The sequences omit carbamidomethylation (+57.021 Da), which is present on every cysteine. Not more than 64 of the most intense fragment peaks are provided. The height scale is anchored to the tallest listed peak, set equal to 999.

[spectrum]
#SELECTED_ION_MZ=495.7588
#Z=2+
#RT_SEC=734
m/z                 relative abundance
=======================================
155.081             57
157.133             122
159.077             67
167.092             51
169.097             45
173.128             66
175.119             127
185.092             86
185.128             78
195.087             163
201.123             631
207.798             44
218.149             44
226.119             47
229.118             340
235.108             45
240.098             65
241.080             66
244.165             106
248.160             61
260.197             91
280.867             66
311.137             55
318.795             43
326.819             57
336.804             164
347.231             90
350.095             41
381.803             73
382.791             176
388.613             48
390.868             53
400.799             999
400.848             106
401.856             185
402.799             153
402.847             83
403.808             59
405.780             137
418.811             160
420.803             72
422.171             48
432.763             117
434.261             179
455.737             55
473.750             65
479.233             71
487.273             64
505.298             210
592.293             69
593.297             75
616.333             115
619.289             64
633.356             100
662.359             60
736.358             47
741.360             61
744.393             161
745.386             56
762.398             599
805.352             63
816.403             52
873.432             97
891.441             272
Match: VEEQASSLK
Match confidence: 99%
Theoretical neutral mass: 989.5029 Da; Precursor mass error: +0.1 ppm; Cleavages seen: 7 of 8; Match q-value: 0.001; Protein match: Protein CMSS1 (LOC107797834, A0A1S4AI04); Neutral mass: 989.503 Da
Peak identities:
* 201.123 = a2
* 229.118 = b2
* 260.197 = y2
* 347.231 = y3
* 434.261 = y4
* 505.298 = y5
* 616.333 = y6-NH3
* 633.356 = y6
* 744.393 = y7-H2O
* 762.398 = y7
* 873.432 = y8-H2O
* 891.441 = y8

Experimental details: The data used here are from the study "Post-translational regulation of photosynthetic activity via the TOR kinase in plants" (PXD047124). The sample was prepared from Nicotiana benthamiana. Sample details: material: leaf; treatment: AZD-8055 (TOR inhibitor); dose: 10 µM. The enzyme used for digestion was trypsin. Instrument and fragmentation method: Q Exactive, HCD.